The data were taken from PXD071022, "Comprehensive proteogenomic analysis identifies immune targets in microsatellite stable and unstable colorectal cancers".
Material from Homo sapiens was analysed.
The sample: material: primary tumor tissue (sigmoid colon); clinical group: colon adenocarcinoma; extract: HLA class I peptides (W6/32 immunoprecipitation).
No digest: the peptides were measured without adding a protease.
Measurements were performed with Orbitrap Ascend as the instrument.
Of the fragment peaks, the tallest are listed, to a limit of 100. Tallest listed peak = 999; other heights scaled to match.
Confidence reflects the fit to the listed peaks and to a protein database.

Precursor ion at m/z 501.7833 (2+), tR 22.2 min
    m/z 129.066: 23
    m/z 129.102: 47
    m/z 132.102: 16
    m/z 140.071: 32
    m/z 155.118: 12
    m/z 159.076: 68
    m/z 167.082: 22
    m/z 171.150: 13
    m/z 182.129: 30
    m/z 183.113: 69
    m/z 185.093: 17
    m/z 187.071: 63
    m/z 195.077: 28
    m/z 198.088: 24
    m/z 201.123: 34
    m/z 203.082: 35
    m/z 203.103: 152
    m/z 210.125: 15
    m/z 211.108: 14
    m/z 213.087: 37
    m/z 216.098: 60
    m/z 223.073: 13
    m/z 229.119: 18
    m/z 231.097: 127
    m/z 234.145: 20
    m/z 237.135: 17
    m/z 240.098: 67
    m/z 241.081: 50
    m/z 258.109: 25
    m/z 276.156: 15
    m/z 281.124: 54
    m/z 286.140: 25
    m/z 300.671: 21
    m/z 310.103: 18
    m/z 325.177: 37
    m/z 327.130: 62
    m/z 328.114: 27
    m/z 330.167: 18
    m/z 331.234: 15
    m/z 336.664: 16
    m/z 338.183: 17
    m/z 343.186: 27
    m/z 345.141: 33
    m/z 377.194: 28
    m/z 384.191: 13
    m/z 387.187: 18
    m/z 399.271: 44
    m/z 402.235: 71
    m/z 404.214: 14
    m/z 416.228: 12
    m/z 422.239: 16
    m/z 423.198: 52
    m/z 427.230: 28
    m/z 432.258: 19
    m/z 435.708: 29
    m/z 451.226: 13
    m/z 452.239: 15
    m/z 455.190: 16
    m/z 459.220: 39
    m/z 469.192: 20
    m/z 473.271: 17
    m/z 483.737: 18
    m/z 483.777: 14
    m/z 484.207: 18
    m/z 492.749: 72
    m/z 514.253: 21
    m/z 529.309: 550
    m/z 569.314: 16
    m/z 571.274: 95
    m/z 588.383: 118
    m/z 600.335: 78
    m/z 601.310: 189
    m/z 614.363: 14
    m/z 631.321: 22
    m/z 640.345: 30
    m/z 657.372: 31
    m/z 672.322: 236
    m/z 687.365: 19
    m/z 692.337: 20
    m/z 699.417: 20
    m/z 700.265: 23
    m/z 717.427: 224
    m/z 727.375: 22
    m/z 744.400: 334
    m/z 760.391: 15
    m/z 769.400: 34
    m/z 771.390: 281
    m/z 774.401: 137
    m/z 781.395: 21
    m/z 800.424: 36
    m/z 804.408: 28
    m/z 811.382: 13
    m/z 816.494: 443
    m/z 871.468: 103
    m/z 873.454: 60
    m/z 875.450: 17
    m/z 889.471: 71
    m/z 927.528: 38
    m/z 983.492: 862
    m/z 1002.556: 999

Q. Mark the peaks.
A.
132.102  y(1)
159.076  a(2)
187.071  b(2)
286.140  b(3)
331.234  y(3)
427.230  b(8)-18^2
473.271  y(8)^2
588.383  y(5)
699.417  y(6)-18
717.427  y(6)
800.424  b(7)
816.494  y(7)
871.468  b(8)
927.528  y(8)-18
1002.556  precursor

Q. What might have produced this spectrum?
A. GEVETRKAL
Posterior probability: 99%
Also possible: none
Probable second peptide in the scan: VVMRDPASK/2 at m/z 501.77, with y(2) 234.145, y(4) 402.235, b(5) 601.310, b(7) 769.400, y(7) 804.408